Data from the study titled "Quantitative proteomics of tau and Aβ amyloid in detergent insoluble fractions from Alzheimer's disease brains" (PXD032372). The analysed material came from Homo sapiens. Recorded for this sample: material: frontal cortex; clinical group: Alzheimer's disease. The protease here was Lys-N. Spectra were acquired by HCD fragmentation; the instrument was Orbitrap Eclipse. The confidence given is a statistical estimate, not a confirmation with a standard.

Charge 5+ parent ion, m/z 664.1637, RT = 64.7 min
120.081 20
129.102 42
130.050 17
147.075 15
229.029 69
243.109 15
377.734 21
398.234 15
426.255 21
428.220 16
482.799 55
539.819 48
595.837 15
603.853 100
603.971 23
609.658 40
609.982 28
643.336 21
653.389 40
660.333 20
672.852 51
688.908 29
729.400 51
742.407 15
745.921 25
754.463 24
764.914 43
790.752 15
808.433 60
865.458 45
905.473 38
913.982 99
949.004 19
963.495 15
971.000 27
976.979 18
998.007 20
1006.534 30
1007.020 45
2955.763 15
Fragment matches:
mz,ion
147.075,y1 +Q
672.852,y12^2
729.400,y13^2 +I
764.914,y14^2 +A
808.433,y15^2 +S
865.458,y16^2 +N
913.982,y17^2 +P
609.658,y17^3
971.000,y18^2 +N
1006.534,y19^2 +A
754.463,b7
377.734,b7^2
426.255,b8^2 +P
482.799,b9^2 +L
539.819,b10^2 +N
603.853,b11^2 +Q
653.389,b12^2 +V
688.908,b13^2 +A
745.921,b14^2 +N
130.050,y1-NH3
905.473,y17-NH3^2
998.007,y19-NH3^2
243.109,int NQ
120.081,immonium F
Peptide call: KPRTVATPLNQVANPNSAIFGGARPREEVVQ
Confidence: 90%
Monoisotopic mass: 3315.7800 Da | Explained intensity: 71% | Bond coverage: 14 of 30 | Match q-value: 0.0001 | Taxon: Homo sapiens | Measured neutral mass: 3315.782 Da